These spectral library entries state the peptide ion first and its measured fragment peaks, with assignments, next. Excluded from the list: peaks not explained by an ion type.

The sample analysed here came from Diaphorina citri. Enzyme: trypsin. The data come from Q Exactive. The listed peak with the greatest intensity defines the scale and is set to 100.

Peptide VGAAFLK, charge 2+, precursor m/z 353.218
72.081 100 Imm-V
84.081 14 Imm-K-NH3
86.097 34 Imm-L/I
120.081 13 Imm-F
129.102 19 a2
130.086 7 y1-NH3
147.113 15 y1
157.097 8 b2
200.103 5 int. GAA
260.196 10 y2
290.151 2 int. AAF
347.171 5 int. GAAF
407.261 2 y3
606.362 5 y6
P(correct): 98%

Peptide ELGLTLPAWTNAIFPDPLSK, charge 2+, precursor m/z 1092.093
215.139 34 a2
225.123 28 b2-H2O
234.145 26 y2
243.133 25 b2
272.160 20 a3
300.155 36 b3
326.172 14 int. DPL
355.175 15 int. PAW
385.244 29 int. LGLT
395.230 18 b4-H2O
444.281 98 y4
496.277 100 b5-H2O
514.288 41 b5
609.363 30 b6-H2O
641.307 20 int. PAWTNA
656.362 73 y6
803.431 63 y7
804.431 66 y7 isotope
916.513 14 y8
1202.646 22 y11
1203.641 23 y11 isotope
1556.818 62 y14
P(correct): 99%

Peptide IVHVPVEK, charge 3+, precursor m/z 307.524
70.066 26 Imm-P
72.081 60 Imm-V
84.045 3 Imm-E-H2O
84.081 21 Imm-K-NH3
86.097 100 Imm-L/I
102.055 7 Imm-E
110.071 41 Imm-H
129.102 21 y1-H2O
130.086 13 y1-NH3
147.113 17 y1
169.133 11 int. VP-CO
185.164 2 a2
197.128 10 int. VP
209.140 17 int. VH-CO
229.117 2 int. VE
236.642 7 y4++
237.134 38 int. VH
258.144 16 y2-H2O
276.155 11 y2
326.171 8 int. PVE
332.209 6 b3-H2O
336.202 12 int. VHV
350.218 18 b3
354.705 15 y6++
375.224 5 y3
404.241 3 y7++
472.276 18 y4
571.345 7 y5
P(correct): 99%

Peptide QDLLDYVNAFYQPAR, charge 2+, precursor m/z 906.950
136.075 17 Imm-Y
175.119 25 y1
226.082 40 b2-H2O
227.065 18 b2-NH3
244.092 84 b2
326.181 15 y3-NH3
329.181 11 a3
339.166 27 b3-H2O
340.151 26 b3-NH3
342.202 20 int. DLL
343.207 72 y3
357.177 94 b3
452.251 19 b4-H2O
453.239 23 b4-NH3
471.268 29 y4
567.277 23 b5-H2O
568.263 48 b5-NH3
585.290 12 b5
634.327 31 y5
781.398 48 y6
852.440 29 y7
897.951 14 p-H2O++
966.479 100 y8
1065.546 60 y9
1066.552 69 y9 isotope
1228.610 55 y10
1229.615 67 y10 isotope
1343.635 68 y11
1344.635 96 y11 isotope
P(correct): 99%